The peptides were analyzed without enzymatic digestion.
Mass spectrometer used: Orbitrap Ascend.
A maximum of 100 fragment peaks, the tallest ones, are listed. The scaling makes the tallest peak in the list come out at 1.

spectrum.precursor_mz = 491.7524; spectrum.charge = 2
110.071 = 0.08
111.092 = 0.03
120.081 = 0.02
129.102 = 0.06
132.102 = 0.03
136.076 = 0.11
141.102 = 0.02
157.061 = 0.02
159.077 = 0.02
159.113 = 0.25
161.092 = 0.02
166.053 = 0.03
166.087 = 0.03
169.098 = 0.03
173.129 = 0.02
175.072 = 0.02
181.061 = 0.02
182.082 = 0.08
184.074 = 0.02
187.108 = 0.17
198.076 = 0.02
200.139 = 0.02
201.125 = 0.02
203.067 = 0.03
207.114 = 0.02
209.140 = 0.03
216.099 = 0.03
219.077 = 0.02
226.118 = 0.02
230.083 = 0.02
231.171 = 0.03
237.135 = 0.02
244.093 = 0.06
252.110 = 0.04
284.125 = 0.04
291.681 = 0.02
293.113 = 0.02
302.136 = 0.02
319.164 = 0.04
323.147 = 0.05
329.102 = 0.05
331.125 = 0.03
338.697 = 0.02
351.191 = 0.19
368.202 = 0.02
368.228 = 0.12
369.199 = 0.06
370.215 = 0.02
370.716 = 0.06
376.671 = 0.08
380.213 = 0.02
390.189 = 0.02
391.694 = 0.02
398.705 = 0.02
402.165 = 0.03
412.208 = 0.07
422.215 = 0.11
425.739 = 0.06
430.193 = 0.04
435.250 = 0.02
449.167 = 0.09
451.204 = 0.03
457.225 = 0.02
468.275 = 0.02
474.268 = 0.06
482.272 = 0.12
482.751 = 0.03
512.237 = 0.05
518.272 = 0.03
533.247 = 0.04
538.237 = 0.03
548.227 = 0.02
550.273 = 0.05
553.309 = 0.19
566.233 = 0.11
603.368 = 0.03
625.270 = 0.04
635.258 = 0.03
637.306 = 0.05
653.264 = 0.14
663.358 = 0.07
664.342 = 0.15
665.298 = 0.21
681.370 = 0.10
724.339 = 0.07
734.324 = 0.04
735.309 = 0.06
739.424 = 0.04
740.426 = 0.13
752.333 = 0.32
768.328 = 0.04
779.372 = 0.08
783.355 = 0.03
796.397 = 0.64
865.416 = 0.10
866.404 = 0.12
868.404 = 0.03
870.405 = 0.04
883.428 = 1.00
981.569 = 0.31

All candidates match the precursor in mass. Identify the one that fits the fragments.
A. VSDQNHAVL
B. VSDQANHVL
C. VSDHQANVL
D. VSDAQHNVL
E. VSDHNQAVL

Answer: B
Series b and y, matched ions: 12 for A, 14 for B, 11 for C, 11 for D and 10 for E.

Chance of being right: 99%
Peak annotations:
- y8, 883.428
- y7, 796.397
- b7, 752.333
- a2, 159.113
- y5, 553.309
- b2, 187.108
- y6-NH3, 664.342
- y8-NH3, 866.404
- y3, 368.228
- y4, 482.272
- internal-ANHV, 422.215
- y6, 681.370
- y8-H2O, 865.416
- y7-NH3, 779.372
- b7++, 376.671
- imm(H), 110.071
- a7, 724.339
- b7-NH3, 735.309
- internal-DQ, 244.093
- internal-ANH, 323.147
- internal-NH, 252.110
- b3-H2O, 284.125
- b7-H2O, 734.324
- b4, 430.193
- internal-SDQ, 331.125
- internal-HV-CO, 209.140
- y1, 132.102
- internal-DQ-CO, 216.099
- internal-SDQA, 402.165
- prec-H2O++, 482.751
- internal-SD, 203.067
- y2, 231.171
- b2-H2O, 169.098
- internal-QANH, 451.204
- y7++, 398.705
- internal-HV, 237.135
- y7-NH3++, 390.189
- b3, 302.136
- internal-SD-CO, 175.072